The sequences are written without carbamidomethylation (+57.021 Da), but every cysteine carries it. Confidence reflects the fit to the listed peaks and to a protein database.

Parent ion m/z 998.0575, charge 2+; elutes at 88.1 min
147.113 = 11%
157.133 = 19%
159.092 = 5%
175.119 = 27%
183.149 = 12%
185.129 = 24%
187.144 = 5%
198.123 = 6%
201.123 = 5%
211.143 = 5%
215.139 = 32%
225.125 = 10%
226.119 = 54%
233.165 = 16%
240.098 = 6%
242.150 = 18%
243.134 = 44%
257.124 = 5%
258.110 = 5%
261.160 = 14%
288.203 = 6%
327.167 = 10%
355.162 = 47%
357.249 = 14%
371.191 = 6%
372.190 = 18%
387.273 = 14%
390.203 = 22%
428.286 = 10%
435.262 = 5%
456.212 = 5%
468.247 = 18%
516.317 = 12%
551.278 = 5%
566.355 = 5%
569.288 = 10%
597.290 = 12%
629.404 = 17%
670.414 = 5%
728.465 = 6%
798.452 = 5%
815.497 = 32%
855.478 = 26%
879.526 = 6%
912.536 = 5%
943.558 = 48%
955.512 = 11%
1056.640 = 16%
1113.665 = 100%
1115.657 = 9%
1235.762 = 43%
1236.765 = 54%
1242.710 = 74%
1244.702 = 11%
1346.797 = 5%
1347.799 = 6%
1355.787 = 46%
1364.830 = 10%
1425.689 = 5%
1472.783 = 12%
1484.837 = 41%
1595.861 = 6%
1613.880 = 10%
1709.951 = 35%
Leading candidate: AITPQELEGLQSVLELVR (prob. 99%)
Modifications: none
Formula: C88H151N23O29
Monoisotopic mass: 1994.1048 Da
Precursor mass error: -2.2 ppm
Explained intensity: 64%
Bond coverage: 14 of 17
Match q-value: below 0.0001
Source protein: Nuclear pore complex protein Nup205 (DPMN_046259, A0A9D4D6I7)
Protein positions: 188-205
Order not shown by the fragments: A1-I2, P4-Q5, L16-V17
Annotated peaks: 157.13: a2+ | 175.12: y1+ | 185.13: b2+ | 187.14: int. IT-CO | 198.12: int. PQ-CO | 215.14: int. IT | 226.12: int. PQ | 240.10: int. QE-H2O | 242.15: int. LQ | 258.11: int. QE | 327.17: int. TPQ | 355.16: int. PQE | 371.19: int. QEL | 387.27: y3+ | 456.21: int. TPQE | 468.25: int. PQEL | 516.32: y4+ | 597.29: int. PQELE | 629.40: y5+ | 728.47: y6+ | 815.50: y7+ | 855.48: y15++ | 943.56: y8+ | 1056.64: y9+ | 1113.67: y10+ | 1242.71: y11+ | 1355.79: y12+ | 1484.84: y13+ | 1595.86: y14-NH3+ | 1709.95: y15+
Likely interfering peptide: EIFLQQPILLELEAPLK (2+), giving 147.11: y1+ | 243.13: b2+ | 357.25: y3+ | 390.20: b3+ | 428.29: y4+ | 670.41: y6+ | 912.54: y8+ | 1235.76: y11+

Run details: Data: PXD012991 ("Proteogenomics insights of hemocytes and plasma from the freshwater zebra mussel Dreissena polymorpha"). The sample was taken from Dreissena polymorpha. Protease: trypsin. MS/MS acquired on Q Exactive.